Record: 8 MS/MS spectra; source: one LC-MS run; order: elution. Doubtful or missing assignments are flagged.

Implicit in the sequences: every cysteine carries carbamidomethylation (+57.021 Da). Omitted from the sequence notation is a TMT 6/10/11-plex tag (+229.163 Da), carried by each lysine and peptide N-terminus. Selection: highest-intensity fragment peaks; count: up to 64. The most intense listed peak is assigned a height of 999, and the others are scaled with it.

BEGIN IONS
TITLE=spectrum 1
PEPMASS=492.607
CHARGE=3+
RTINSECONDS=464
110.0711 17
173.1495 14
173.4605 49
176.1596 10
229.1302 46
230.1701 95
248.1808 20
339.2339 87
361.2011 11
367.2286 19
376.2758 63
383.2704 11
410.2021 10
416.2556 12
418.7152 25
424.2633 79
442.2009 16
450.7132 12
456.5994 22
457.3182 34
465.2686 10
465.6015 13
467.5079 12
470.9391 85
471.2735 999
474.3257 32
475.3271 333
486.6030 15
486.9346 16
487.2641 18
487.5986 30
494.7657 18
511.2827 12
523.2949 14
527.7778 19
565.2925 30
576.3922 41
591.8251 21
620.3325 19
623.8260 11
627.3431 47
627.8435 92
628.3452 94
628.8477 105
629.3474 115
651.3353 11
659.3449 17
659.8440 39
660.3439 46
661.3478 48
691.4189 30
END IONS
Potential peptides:
1) HM[+15.9949]DRDTVK - 0.90
PTMs: oxidation on M2; Monoisotopic mass: 1474.7968 Da; Species: Homo sapiens; Observed mass: 1474.799 Da
Explained peaks:
110.0711,immonium H
230.1701,cleaved tag
339.2339,a1
367.2286,b1
376.2758,y1
424.2633,y5^2+
442.2009,b5-NH3^2+
450.7132,b5^2+
471.2735,p-CH4SO^3+
486.6030,p-H2O^3+
486.9346,p-NH3^3+
565.2925,b3-CH4SO
576.3922,y3
691.4189,y4

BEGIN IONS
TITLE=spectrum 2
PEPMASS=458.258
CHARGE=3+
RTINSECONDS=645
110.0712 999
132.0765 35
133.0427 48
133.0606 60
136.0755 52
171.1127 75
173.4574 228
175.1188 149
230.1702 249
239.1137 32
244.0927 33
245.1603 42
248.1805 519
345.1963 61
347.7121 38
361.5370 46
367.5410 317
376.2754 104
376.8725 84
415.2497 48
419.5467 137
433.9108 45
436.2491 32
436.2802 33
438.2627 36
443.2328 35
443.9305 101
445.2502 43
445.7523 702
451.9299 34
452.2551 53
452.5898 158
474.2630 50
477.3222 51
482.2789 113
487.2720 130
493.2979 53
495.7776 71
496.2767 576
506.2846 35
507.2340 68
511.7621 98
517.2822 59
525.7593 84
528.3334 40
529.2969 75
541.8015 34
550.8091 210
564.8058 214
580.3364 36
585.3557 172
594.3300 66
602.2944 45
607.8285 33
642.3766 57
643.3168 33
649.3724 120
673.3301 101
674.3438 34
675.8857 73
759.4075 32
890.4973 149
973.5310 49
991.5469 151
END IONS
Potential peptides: none found
Observed mass: 1371.752 Da

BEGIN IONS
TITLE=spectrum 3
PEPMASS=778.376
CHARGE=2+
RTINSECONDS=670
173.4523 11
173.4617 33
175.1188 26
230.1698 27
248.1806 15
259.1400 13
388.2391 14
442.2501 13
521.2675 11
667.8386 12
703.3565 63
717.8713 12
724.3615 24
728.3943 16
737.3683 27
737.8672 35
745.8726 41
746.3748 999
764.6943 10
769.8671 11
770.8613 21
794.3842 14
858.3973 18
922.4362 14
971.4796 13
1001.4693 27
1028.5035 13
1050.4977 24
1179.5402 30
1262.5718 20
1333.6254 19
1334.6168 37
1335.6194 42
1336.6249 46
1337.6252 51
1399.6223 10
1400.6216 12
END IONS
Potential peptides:
1) M[+15.9949]EQQCIGSTTR - 0.90
PTMs: oxidation on M1; Monoisotopic mass: 1554.7333 Da; Species: Homo sapiens; Observed mass: 1554.737 Da
Explained peaks:
175.1188,y1
230.1698,cleaved tag
259.1400,y2-NH3
442.2501,b2-CH4SO
521.2675,y5
746.3748,p-CH4SO^2+
769.8671,p-NH3^2+
794.3842,y7
858.3973,b5-CH4SO
922.4362,y8
971.4796,b6-CH4SO
1028.5035,b7-CH4SO
1050.4977,y9
1179.5402,b8
1262.5718,b9-H2O

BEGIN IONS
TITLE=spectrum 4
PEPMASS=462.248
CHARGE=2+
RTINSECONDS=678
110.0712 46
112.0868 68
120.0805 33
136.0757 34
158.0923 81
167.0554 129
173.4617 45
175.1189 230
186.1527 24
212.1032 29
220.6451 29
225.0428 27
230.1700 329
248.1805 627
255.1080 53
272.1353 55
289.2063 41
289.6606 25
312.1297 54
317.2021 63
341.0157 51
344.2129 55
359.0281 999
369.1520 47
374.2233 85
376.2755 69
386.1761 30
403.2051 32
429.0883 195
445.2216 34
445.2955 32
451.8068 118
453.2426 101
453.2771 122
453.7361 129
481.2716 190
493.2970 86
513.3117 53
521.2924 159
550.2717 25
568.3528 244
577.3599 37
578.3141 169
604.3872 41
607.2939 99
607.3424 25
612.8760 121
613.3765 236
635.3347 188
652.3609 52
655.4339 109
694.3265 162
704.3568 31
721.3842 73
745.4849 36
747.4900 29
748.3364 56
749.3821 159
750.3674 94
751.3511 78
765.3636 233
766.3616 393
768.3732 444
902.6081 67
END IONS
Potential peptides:
1) SGFGGNR - 0.90
PTMs: only the fixed ones; Monoisotopic mass: 922.4824 Da; Species: Homo sapiens; Observed mass: 922.481 Da
Explained peaks:
112.0868,immonium R-NH3
120.0805,immonium F
158.0923,y1-NH3
175.1189,y1
230.1700,cleaved tag
272.1353,y2-NH3
289.2063,a1
317.2021,b1
374.2233,b2
386.1761,y4-NH3
403.2051,y4
453.2426,p-H2O^2+
453.7361,p-NH3^2+
493.2970,a3
521.2924,b3
550.2717,y5
578.3141,b4
607.2939,y6
607.3424,a5
635.3347,b5
721.3842,a6
749.3821,b6

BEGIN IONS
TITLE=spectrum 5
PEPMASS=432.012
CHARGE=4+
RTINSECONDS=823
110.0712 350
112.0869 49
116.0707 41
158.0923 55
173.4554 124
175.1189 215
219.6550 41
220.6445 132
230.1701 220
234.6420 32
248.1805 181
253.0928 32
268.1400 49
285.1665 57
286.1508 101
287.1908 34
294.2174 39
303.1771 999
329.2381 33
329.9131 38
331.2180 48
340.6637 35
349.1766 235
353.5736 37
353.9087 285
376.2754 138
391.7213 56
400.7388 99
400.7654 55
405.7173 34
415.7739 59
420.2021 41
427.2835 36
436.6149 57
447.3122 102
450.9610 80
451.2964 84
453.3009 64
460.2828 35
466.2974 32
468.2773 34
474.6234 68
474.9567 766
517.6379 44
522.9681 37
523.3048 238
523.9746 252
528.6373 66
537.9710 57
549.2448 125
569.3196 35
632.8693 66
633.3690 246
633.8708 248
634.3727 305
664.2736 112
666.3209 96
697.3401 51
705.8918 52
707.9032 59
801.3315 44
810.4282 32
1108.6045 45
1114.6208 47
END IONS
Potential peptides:
1) KKDFTDQR - 0.65
Observed mass: 1724.019 Da
Explained peaks:
112.0869,immonium R-NH3
158.0923,y1-NH3
175.1189,y1
230.1701,cleaved tag
285.1665,y2-H2O
286.1508,y2-NH3
294.2174,b1^2+
303.1771,y2
353.9087,b3^3+
436.6149,b5^3+
474.9567,b6^3+
517.6379,b7^3+
666.3209,y5

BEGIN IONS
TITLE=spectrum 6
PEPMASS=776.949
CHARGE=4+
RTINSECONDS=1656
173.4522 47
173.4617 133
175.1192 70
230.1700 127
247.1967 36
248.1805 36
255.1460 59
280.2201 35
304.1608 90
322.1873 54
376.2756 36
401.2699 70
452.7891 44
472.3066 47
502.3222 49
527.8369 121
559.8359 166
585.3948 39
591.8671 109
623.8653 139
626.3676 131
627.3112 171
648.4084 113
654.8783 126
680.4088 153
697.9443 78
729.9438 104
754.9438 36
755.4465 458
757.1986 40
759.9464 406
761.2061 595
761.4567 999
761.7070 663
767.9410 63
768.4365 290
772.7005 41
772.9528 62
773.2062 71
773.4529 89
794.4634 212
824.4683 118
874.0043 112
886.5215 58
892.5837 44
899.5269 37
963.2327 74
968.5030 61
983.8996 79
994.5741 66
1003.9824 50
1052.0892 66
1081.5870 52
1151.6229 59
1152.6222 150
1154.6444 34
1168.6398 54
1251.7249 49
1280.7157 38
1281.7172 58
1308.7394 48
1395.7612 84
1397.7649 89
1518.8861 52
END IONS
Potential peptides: no confident match
Observed mass: 3103.767 Da

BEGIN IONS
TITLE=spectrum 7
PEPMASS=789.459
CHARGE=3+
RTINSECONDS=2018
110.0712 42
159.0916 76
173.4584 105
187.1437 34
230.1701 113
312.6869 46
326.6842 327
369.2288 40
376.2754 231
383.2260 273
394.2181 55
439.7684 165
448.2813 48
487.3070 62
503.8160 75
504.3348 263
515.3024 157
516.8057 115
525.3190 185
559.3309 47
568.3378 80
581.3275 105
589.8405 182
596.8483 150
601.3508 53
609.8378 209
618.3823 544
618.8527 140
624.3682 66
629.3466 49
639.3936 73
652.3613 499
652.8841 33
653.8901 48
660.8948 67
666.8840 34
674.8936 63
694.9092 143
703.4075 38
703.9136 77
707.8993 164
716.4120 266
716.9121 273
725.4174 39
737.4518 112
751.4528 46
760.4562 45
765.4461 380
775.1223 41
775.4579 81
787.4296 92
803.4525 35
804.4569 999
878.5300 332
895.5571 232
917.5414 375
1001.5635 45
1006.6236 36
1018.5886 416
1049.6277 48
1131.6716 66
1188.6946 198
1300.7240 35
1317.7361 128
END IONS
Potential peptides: none found
Observed mass: 2365.355 Da

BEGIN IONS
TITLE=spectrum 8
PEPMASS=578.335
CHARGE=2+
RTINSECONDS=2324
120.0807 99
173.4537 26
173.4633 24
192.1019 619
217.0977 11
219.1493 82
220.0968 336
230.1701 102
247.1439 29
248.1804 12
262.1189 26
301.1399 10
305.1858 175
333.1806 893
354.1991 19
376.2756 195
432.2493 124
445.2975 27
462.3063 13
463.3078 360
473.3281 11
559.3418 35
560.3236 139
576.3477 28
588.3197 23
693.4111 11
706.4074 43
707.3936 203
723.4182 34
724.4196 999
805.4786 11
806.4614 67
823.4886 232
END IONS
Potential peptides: unknown
Observed mass: 1154.655 Da

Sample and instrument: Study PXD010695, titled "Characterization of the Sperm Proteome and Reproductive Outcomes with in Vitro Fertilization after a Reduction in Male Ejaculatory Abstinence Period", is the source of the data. The sample analysed here came from Homo sapiens. The sample: material: sperm from semen; clinical group: normal. Protein cleavage by trypsin. Note that the data were acquired on Orbitrap Fusion with HCD fragmentation.